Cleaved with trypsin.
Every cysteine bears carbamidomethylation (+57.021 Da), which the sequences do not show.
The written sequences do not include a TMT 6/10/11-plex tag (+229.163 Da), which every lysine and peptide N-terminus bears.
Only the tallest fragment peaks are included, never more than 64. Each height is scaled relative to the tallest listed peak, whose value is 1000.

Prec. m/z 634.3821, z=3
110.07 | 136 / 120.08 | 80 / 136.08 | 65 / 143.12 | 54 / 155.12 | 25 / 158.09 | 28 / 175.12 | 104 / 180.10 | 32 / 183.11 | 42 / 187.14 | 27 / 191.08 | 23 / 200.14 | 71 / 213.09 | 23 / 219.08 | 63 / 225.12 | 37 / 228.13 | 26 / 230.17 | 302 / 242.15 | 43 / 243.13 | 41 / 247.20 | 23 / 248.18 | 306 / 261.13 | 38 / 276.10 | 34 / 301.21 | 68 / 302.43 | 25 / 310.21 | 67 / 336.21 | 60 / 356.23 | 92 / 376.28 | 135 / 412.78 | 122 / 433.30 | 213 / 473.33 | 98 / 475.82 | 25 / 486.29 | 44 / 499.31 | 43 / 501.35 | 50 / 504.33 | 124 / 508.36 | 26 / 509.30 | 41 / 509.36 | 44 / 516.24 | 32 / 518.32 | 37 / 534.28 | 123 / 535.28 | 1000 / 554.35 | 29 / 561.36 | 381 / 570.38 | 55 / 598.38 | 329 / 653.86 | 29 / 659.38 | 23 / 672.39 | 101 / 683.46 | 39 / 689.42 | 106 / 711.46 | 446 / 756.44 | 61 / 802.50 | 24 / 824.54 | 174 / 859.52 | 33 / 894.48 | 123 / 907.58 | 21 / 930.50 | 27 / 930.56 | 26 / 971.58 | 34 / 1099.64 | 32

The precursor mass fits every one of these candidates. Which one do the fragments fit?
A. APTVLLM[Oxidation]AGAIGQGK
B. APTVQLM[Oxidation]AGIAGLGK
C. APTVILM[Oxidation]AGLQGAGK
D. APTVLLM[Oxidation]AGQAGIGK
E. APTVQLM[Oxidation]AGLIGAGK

Candidate C: APTVILM[Oxidation]AGLQGAGK.

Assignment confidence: firm
What each peak is: [(230.17, "intact tag"), (242.15, "int. AGL"), (276.10, "int. M[Oxidation]AG"), (301.21, "b1"), (376.28, "y1"), (433.30, "y2"), (499.31, "b3"), (504.33, "y3"), (561.36, "y4"), (570.38, "a4"), (598.38, "b4"), (672.39, "y5-NH3"), (683.46, "a5"), (689.42, "y5"), (711.46, "b5"), (802.50, "y6"), (824.54, "b6"), (859.52, "y7"), (907.58, "b7-CH4SO"), (930.56, "y8"), (971.58, "b7"), (1099.64, "b9")]